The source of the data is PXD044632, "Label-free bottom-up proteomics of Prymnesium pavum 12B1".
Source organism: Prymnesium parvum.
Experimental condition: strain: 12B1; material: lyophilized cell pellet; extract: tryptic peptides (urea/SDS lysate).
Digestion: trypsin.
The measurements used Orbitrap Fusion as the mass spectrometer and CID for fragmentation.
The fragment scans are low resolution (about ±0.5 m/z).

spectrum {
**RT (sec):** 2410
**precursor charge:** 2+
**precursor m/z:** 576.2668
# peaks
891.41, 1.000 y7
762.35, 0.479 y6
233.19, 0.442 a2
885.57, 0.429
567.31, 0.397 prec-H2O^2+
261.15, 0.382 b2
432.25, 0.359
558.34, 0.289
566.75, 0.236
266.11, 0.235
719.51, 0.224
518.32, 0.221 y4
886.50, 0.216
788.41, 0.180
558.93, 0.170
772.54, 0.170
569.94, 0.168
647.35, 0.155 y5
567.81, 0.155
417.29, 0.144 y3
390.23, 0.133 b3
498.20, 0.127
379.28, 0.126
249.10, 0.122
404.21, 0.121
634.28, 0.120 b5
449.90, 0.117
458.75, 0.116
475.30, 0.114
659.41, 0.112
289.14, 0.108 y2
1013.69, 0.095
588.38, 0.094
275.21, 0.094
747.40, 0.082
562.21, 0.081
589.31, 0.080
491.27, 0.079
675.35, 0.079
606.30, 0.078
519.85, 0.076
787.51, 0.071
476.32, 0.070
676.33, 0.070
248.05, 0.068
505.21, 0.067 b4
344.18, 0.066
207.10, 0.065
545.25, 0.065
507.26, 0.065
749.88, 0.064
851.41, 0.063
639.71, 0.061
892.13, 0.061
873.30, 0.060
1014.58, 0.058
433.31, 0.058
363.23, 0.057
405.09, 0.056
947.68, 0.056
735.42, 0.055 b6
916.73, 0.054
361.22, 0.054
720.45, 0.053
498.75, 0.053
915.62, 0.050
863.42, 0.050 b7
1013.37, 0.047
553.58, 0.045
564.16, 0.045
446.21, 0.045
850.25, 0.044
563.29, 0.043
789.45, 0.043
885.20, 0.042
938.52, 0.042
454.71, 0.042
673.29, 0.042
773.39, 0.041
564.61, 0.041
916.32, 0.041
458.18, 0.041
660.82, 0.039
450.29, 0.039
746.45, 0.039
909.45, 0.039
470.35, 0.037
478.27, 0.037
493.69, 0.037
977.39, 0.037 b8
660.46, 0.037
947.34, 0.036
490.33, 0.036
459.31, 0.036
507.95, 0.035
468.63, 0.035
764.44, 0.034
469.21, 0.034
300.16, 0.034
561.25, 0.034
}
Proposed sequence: LFEDETQNR
Estimated probability: 0.99
Elemental formula: C48H74N14O19
Error: -5.6 ppm
Matched intensity: 34%
Bond coverage: 7 of 8
Observed mass: 1150.519 Da